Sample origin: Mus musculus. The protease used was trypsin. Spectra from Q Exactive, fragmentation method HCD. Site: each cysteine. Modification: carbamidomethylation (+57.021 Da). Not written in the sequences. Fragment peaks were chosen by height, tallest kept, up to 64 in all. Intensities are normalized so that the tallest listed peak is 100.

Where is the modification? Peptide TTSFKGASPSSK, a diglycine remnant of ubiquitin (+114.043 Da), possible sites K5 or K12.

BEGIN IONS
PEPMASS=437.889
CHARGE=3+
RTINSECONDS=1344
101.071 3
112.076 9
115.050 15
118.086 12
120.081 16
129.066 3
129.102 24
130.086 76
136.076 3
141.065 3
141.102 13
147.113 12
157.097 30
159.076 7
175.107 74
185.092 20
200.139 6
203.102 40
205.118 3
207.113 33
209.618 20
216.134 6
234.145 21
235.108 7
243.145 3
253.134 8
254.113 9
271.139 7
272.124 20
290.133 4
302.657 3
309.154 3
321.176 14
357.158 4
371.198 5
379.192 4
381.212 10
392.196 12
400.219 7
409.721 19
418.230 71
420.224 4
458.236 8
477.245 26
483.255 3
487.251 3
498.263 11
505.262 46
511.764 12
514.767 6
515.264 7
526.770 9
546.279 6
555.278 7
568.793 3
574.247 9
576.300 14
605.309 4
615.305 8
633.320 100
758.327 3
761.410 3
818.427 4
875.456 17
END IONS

TTSFK(+114.04)GASPSSK, with K5 as the site. Putting the modification on K5 matches y4 at 418.230, y5 at 505.262 and y7 at 633.320; putting it on K12 does not.

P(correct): 99%
Annotation: 101.071 = int. GA-CO, 120.081 = F immonium, 129.066 = int. GA, 129.102 = y1-H2O, 130.086 = y1-NH3, 141.065 = int. AS-H2O, 147.113 = y1, 159.076 = int. AS, 175.107 = a2, 185.092 = b2-H2O, 203.102 = b2, 207.113 = int. SF-CO, 209.618 = y4(2+), 216.134 = y2-H2O, 234.145 = y2, 235.108 = int. SF, 253.134 = y5(2+), 272.124 = b3-H2O, 290.133 = b3, 321.176 = y3, 400.219 = y4-H2O, 418.230 = y4, 458.236 = int. K(+114.04)GAS, 477.245 = int. SFK(+114.04), 487.251 = y5-H2O, 505.262 = y5, 511.764 = y9(2+), 546.279 = y10-H2O(2+), 555.278 = y10(2+), 576.300 = y6, 615.305 = y7-H2O, 633.320 = y7, 875.456 = y8